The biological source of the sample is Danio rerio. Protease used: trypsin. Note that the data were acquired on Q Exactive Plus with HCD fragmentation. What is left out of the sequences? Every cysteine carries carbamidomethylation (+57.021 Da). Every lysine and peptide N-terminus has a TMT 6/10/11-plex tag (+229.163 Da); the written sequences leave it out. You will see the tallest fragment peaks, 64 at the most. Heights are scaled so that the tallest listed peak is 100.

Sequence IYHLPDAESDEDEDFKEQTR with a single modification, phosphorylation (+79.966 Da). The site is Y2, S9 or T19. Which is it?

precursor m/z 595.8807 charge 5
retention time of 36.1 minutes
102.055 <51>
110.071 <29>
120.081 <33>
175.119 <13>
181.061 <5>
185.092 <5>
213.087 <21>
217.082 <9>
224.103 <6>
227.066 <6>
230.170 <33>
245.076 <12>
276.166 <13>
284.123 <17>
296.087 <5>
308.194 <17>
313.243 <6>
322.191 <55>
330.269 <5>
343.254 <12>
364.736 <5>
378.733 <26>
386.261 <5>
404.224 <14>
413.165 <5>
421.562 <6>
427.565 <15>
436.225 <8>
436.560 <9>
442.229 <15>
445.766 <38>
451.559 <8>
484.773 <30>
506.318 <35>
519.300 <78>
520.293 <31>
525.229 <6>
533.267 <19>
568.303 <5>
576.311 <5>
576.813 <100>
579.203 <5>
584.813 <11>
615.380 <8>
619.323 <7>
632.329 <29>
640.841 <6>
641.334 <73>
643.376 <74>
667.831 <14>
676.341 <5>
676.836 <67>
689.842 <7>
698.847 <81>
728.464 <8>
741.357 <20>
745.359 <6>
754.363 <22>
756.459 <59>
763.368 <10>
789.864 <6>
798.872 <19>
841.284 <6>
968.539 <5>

The modification lies on S9, hence IYHLPDAES(ph)DEDEDFKEQTR. Fits S9, not Y2: b3(2+) at 322.191, b3 at 643.376 and b4 at 756.459. Compatible with y6(2+) at 519.300, y7(2+) at 576.813 and y9(2+) at 698.847: S9. Not compatible: T19.

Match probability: 0.99
Matched peaks:
mz,ion
175.12,y1
276.17,y2
404.22,y3
533.27,y4
445.77,y5(2+)
519.30,y6(2+)
576.81,y7(2+)
641.33,y8(2+)
698.85,y9(2+)
763.37,y10(2+)
343.25,b1
506.32,b2
643.38,b3
322.19,b3(2+)
756.46,b4
378.73,b4(2+)
968.54,b6
484.77,b6(2+)
520.29,b7(2+)
584.81,b8(2+)
568.30,y7-17(2+)
632.33,y8-18(2+)
689.84,y9-18(2+)
754.36,y10-18(2+)
619.32,b9-98(2+)
676.84,b10-98(2+)
741.36,b11-98(2+)
798.87,b12-98(2+)
615.38,a3
728.46,a4
185.09,internal PD-28
213.09,internal PD
217.08,internal DE-28
227.07,internal DE-18
245.08,internal DE
284.12,internal PDA
413.17,internal PDAE
102.06,immonium E
110.07,immonium H
120.08,immonium F
230.17,intact tag